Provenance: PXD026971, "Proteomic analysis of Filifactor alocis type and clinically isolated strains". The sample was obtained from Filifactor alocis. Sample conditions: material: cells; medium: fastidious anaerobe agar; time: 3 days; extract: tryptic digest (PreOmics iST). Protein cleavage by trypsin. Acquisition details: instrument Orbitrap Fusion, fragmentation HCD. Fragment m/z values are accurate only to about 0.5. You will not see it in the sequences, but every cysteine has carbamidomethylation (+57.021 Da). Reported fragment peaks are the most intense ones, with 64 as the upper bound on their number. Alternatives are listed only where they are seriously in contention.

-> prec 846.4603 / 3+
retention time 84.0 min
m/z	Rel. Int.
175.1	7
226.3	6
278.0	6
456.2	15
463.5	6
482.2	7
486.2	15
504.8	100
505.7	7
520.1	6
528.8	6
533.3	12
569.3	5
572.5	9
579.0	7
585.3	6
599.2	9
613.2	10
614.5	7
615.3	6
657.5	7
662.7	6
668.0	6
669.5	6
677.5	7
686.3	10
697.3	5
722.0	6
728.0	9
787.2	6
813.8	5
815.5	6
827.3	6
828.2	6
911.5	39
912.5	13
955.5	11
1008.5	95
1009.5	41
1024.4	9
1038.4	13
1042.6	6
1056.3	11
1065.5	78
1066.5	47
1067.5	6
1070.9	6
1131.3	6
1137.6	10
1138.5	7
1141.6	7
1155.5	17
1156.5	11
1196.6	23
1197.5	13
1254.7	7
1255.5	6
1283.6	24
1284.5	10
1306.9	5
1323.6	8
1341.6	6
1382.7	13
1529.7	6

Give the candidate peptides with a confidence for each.
IKDEIGAEVTVVSMGPPQAEVVLR, probability 0.99

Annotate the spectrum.
175.1: y1 | 456.2: y8++ | 486.2: y4 or b4 | 504.8: y9++ | 528.8: b10++ | 533.3: y10++ | 599.2: b5 | 686.3: y6 | 728.0: b14-H2O++ | 813.8: b16++ | 911.5: y8 | 912.5: y8 isotope | 955.5: b9 | 1008.5: y9 | 1009.5: y9 isotope | 1038.4: b10-H2O | 1056.3: b10 | 1065.5: y10 | 1066.5: y10 isotope | 1137.6: b11-H2O | 1155.5: b11 | 1156.5: b11 isotope | 1196.6: y11 | 1197.5: y11 isotope | 1254.7: b12 | 1255.5: b12 isotope | 1283.6: y12 | 1284.5: y12 isotope | 1323.6: b13-H2O | 1341.6: b13 | 1382.7: y13 | 1529.7: b15

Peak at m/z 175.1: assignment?
At m/z 175.1 the ion is y1, which denotes the last residue (R), charge 1+.

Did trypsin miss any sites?
1; cleavage was missed after K2.